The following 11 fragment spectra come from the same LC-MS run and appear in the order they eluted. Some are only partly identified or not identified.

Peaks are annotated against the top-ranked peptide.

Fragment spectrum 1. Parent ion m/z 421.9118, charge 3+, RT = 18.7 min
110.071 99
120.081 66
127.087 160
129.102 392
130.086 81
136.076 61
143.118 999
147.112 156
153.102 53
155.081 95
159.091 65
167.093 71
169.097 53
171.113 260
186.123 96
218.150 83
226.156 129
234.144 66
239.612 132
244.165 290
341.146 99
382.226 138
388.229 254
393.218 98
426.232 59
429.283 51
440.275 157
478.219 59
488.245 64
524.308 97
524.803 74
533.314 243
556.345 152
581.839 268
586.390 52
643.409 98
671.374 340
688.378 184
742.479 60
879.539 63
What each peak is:
147.112 → y(1)
244.165 → y(2)
429.283 → y(3)
643.409 → y(5)
742.479 → y(6)
879.539 → y(7)
440.275 → y(7)(2+)
533.314 → y(8)(2+)
581.839 → y(9)(2+)
388.229 → y(9)(3+)
129.102 → y(1)-H2O
130.086 → y(1)-NH3
226.156 → y(2)-H2O
524.308 → y(8)-H2O(2+)
524.803 → y(8)-NH3(2+)
171.113 → a(2)
110.071 → Imm-H
159.091 → Imm-W
ID: TPWHVTIK[Carbamidomethyl]PK, likely

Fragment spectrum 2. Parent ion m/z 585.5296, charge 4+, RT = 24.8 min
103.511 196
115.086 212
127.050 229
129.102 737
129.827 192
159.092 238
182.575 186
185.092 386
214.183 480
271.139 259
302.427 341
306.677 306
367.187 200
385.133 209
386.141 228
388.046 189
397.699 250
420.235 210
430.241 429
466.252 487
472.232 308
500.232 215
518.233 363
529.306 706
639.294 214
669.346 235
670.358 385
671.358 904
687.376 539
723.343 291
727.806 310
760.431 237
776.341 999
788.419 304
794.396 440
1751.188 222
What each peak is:
466.252 → y(3)
723.343 → y(5)
794.396 → y(6)
397.699 → y(6)(2+)
727.806 → y(11)(2+)
776.341 → y(12)(2+)
430.241 → b(4)
529.306 → b(5)
687.376 → b(7)
788.419 → b(8)
639.294 → y(10)-NH3(2+)
306.677 → b(6)-H2O(2+)
670.358 → b(7)-NH3
760.431 → a(8)
271.139 → int. AAQ
159.092 → Imm-W
ID: RATTVTGTPC[Carbamidomethyl]QDWAAQEPH[Carbamidomethyl]R, toss-up

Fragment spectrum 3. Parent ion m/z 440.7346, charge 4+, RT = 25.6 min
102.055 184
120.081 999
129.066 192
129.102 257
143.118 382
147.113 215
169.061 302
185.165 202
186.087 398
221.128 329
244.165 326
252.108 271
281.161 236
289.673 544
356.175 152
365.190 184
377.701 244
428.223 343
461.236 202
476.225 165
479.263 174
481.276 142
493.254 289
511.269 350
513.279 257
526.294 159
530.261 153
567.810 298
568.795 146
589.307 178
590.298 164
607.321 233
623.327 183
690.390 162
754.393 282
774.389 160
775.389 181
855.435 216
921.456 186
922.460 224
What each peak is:
147.113 → y(1)
479.263 → y(3)
607.321 → y(4)
754.393 → y(5)
377.701 → y(5)(2+)
855.435 → y(6)
428.223 → y(6)(2+)
513.279 → y(8)(2+)
365.190 → b(3)
493.254 → b(4)
129.102 → y(1)-H2O
590.298 → y(4)-NH3
690.390 → y(5)-CH4SO
481.276 → y(8)-CH4SO(2+)
476.225 → b(4)-NH3
589.307 → b(5)-NH3
774.389 → b(7)-H2O
568.795 → b(10)-NH3(2+)
252.108 → int. NH
102.055 → Imm-E
120.081 → Imm-F
ID: LNHQLEGLTFQM[Oxidation]K[Carbamidomethyl]K, likely

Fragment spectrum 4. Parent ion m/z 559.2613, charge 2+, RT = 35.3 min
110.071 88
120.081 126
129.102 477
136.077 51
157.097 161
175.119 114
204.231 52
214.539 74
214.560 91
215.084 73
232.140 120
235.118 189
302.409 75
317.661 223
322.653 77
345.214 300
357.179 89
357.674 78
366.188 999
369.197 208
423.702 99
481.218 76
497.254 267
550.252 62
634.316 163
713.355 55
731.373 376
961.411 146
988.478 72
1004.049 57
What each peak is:
175.119 → y(1)
232.140 → y(2)
369.197 → y(3)
497.254 → y(4)
634.316 → y(5)
317.661 → y(5)(2+)
731.373 → y(6)
366.188 → y(6)(2+)
423.702 → y(7)(2+)
481.218 → y(8)(2+)
157.097 → b(2)
357.674 → y(6)-NH3(2+)
129.102 → a(2)
550.252 → parent-H2O(2+)
235.118 → int. PH
110.071 → Imm-H
ID: GVDDPHQHGR, near certain
Protein: Cartilage acidic protein 1 (CRTAC1, Q9NQ79) | Residues the ladder does not order: G1-V2

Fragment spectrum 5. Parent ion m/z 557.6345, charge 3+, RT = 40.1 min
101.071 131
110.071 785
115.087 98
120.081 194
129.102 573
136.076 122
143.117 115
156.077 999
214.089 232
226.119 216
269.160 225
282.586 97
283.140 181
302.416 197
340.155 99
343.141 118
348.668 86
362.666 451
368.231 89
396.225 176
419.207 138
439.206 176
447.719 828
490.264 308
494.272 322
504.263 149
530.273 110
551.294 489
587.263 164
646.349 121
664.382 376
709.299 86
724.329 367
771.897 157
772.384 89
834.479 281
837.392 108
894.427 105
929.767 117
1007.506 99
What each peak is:
156.077 → y(1)
269.160 → y(2)
494.272 → y(4)
551.294 → y(5)
664.382 → y(6)
834.479 → y(8)
771.897 → y(14)(2+)
587.263 → b(5)
724.329 → b(6)
362.666 → b(6)(2+)
419.207 → b(7)(2+)
894.427 → b(8)
447.719 → b(8)(2+)
1007.506 → b(9)
504.263 → b(9)(2+)
439.206 → b(8)-NH3(2+)
226.119 → int. PQ
283.140 → int. GPQ
396.225 → int. LGPQ
101.071 → Imm-Q
110.071 → Imm-H
ID: KAEEEHLGILGPQLH, near certain
Protein: Ceruloplasmin (CP, P00450) | Residues the ladder does not order: A2-E5, P12-Q13

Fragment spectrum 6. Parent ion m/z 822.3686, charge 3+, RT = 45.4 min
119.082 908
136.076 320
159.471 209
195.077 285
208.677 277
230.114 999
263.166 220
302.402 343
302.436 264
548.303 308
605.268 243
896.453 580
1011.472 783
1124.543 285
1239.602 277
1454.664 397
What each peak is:
548.303 → y(4)
896.453 → y(7)
1011.472 → y(8)
1124.543 → y(9)
1239.602 → y(10)
1454.664 → y(12)
230.114 → b(2)
605.268 → b(5)
136.076 → Imm-Y
ID: TQFNNNEYSQDLDAYNTK[Carbamidomethyl]DK, long shot

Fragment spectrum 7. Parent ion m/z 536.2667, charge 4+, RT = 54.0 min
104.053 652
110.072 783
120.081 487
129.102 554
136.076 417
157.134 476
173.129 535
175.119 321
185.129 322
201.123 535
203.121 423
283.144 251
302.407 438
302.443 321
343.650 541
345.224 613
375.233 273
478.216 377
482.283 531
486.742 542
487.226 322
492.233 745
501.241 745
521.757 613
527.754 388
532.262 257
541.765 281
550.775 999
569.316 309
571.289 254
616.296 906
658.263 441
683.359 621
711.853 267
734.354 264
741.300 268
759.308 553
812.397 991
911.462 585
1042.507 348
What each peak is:
175.119 → y(1)
345.224 → y(3)
482.283 → y(4)
569.316 → y(5)
683.359 → y(6)
812.397 → y(7)
911.462 → y(8)
1042.507 → y(9)
521.757 → y(9)(2+)
571.289 → y(10)(2+)
343.650 → b(6)(2+)
501.241 → b(9)(2+)
550.775 → b(10)(2+)
616.296 → b(11)(2+)
492.233 → b(9)-H2O(2+)
541.765 → b(10)-H2O(2+)
173.129 → int. TV-CO
201.123 → int. TV
104.053 → Imm-M
110.072 → Imm-H
ID: M[Oxidation]RPSTD[Dehydrated]TITVMVENSHGLR, long shot / M[Oxidation]RPS[Dehydrated]TDTITVMVENSHGLR, long shot / M[Oxidation]RPST[Dehydrated]DTITVMVENSHGLR, long shot / M[Oxidation]RPSTDT[Dehydrated]ITVMVENSHGLR, long shot
Localization is not certain.

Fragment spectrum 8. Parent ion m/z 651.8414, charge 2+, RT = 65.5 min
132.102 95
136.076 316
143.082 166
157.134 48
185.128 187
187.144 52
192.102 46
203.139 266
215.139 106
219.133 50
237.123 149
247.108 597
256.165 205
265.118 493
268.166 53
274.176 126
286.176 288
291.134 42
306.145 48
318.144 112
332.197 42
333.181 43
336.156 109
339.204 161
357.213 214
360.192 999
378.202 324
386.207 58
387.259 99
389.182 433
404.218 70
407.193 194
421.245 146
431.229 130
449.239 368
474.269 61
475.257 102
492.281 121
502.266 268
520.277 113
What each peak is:
132.102 → y(1)
219.133 → y(2)
333.181 → b(6)-H2O(2+)
ID: KSPQELLC[Carbamidomethyl]GASL, long shot

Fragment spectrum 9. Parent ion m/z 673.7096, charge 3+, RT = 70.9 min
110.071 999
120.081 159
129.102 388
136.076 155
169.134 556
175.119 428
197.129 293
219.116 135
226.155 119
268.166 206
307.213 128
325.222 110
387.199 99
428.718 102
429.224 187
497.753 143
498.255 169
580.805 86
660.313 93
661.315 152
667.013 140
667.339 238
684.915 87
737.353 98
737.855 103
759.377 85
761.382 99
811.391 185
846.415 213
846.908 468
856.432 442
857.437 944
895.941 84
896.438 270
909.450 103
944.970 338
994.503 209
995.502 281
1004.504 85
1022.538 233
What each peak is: -
ID: unassigned

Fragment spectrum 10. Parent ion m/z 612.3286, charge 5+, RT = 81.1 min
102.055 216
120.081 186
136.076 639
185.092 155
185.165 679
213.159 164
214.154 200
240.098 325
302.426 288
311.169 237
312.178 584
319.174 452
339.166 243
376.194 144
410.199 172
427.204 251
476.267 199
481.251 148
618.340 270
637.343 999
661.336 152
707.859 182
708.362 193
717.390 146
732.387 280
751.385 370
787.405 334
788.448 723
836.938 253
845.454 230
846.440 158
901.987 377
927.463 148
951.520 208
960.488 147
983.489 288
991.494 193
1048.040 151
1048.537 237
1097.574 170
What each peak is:
312.178 → y(2)
427.204 → y(3)
637.343 → y(5)
319.174 → y(5)(2+)
751.385 → y(6)
376.194 → y(6)(2+)
960.488 → y(15)(2+)
213.159 → b(2)
845.454 → b(14)(2+)
901.987 → b(15)(2+)
951.520 → b(16)(2+)
1097.574 → b(18)(2+)
836.938 → b(14)-NH3(2+)
185.165 → a(2)
102.055 → Imm-E
136.076 → Imm-Y
ID: VLQIEK[Carbamidomethyl]EGAIHREELVYELNPLDHR, long shot

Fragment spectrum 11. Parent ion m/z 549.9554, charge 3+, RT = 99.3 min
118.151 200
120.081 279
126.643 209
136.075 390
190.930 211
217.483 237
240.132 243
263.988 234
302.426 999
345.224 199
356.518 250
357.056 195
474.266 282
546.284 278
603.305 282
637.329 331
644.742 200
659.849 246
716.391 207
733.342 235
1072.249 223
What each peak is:
345.224 → y(3)
474.266 → y(4)
637.329 → y(5)
546.284 → y(8)(2+)
603.305 → y(9)(2+)
659.849 → y(10)(2+)
716.391 → y(11)(2+)
120.081 → Imm-F
136.075 → Imm-Y
ID: ESLLNH[Carbamidomethyl]FLYEVAR, likely

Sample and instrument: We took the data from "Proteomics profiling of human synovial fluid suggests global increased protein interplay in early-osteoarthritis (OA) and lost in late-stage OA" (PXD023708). This one is from Homo sapiens. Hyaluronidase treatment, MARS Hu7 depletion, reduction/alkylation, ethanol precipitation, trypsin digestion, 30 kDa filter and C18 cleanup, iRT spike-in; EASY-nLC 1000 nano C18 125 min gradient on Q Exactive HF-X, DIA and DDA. Sample details: material: synovial fluid; clinical group: knee osteoarthritis. Proteins were proteolysed with trypsin. How were the spectra acquired? On Q Exactive HF-X, using HCD.